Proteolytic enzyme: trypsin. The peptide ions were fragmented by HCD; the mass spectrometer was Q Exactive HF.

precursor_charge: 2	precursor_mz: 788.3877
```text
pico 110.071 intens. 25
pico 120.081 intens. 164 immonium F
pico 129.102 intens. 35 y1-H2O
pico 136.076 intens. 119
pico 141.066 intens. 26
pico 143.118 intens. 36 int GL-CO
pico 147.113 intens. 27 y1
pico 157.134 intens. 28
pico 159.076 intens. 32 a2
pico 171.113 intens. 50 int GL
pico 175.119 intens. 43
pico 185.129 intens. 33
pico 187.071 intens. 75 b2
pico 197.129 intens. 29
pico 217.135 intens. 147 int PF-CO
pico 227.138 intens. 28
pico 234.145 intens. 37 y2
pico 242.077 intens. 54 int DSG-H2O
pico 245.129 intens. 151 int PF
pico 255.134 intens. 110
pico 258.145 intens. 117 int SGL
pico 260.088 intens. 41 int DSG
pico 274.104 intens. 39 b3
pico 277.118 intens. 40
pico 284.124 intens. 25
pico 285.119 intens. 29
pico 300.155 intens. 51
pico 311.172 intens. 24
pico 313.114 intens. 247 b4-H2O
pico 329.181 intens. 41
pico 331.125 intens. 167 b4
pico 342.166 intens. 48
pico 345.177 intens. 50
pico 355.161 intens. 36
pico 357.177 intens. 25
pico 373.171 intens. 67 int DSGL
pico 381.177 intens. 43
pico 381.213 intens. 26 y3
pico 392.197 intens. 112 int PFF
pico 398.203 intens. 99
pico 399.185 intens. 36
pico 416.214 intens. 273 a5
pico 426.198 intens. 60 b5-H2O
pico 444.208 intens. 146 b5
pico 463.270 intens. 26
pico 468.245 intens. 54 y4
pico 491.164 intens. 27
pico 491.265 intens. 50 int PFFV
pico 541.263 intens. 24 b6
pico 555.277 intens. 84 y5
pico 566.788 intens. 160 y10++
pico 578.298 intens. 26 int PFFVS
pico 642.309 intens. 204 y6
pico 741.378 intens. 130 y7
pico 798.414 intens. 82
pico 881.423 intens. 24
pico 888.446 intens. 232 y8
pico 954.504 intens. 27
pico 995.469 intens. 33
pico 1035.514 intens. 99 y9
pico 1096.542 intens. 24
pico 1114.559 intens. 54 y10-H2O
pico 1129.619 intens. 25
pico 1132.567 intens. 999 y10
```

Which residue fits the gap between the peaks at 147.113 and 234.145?
The difference is 87.032, which corresponds to serine (S), residue mass 87.032.

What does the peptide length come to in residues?
15 residues.

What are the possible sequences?
ADSGLPFFVSSSFSK (prob. 99%)

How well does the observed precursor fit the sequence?
We calculate m/z 788.3881, so the error is -0.5 ppm.

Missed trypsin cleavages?
No missed cleavages.

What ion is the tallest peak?
m/z 1132.567 represents y10, namely the last 10 residues (PFFVSSSFSK), charge 1+.

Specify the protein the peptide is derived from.
Aminotransferase (tyrB1, Q0KCH9), residues 234 to 248.